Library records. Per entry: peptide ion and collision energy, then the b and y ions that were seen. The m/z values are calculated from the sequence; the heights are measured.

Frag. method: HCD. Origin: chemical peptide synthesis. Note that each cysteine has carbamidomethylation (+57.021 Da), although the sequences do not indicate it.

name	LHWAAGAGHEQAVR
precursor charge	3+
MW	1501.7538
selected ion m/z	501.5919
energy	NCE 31
175.119; 25 <y1>,
251.150; 100 <b2>,
345.224; 7 <y3>,
354.185; 4 <b7++>,
370.196; 17 <y6++>,
398.707; 12 <y7++>,
434.225; 4 <y8++>,
437.230; 31 <b3>,
451.225; 8 <b9++>,
462.736; 26 <y9++>,
473.283; 15 <y4>,
498.254; 60 <y10++>,
508.267; 5 <b4>,
533.773; 63 <y11++>,
579.304; 11 <b5>,
602.326; 26 <y5>,
626.813; 93 <y12++>,
636.325; 11 <b6>,
739.385; 7 <y6>,
764.384; 5 <b8>,
796.406; 13 <y7>,
867.443; 7 <y8>,
924.465; 15 <y9>,
995.502; 16 <y10>,
1066.539; 8 <y11>
//

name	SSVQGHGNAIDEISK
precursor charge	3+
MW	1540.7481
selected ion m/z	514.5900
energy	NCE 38
147.113; 57 <y1>,
175.071; 44 <b2>,
234.145; 100 <y2>,
347.229; 19 <y3>,
476.271; 24 <y4>,
542.275; 32 <y10++>,
570.786; 11 <y11++>,
591.298; 36 <y5>,
598.271; 11 <b12++>,
634.815; 10 <y12++>,
684.349; 16 <y13++>,
704.383; 7 <y6>,
727.865; 6 <y14++>,
767.343; 6 <b8>,
775.420; 9 <y7>,
838.380; 6 <b9>,
889.463; 11 <y8>,
946.484; 36 <y9>,
1140.564; 6 <y11>
//

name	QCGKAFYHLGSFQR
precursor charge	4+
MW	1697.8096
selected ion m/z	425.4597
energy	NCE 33
175.119; 21 <y1>,
225.627; 2 <y3++>,
289.096; 1 <b2>,
303.178; 34 <y2>,
346.118; 1 <b3>,
417.198; 1 <b11+++>,
422.725; 22 <y7++>,
450.246; 15 <y3>,
466.220; 2 <b12+++>,
470.914; 1 <y12+++>,
474.213; 19 <b4>,
504.257; 9 <y8++>,
524.258; 2 <y13+++>,
537.278; 20 <y4>,
545.250; 2 <b5>,
577.791; 5 <y9++>,
594.299; 100 <y5>,
613.309; 12 <y10++>,
677.357; 2 <y11++>,
692.318; 1 <b6>,
705.867; 2 <y12++>,
707.383; 48 <y6>,
844.442; 10 <y7>,
1007.506; 3 <y8>,
1154.574; 1 <y9>
//

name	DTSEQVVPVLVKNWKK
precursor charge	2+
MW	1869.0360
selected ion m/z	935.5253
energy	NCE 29
147.113; 2 <y1>,
217.082; 7 <b2>,
275.208; 3 <y2>,
304.114; 2 <b3>,
433.157; 6 <b4>,
461.287; 2 <y3>,
556.353; 3 <y9++>,
561.215; 20 <b5>,
575.330; 5 <y4>,
605.887; 2 <y10++>,
660.284; 35 <b6>,
703.425; 9 <y5>,
719.451; 3 <y12++>,
759.352; 15 <b7>,
783.972; 2 <y13++>,
802.493; 6 <y6>,
827.488; 4 <y14++>,
862.473; 1 <b15++>,
878.012; 5 <y15++>,
915.577; 7 <y7>,
955.473; 2 <b9>,
1014.646; 3 <y8>,
1068.557; 1 <b10>,
1111.699; 100 <y9>,
1210.767; 31 <y10>,
1309.835; 12 <y11>,
1437.894; 4 <y12>
//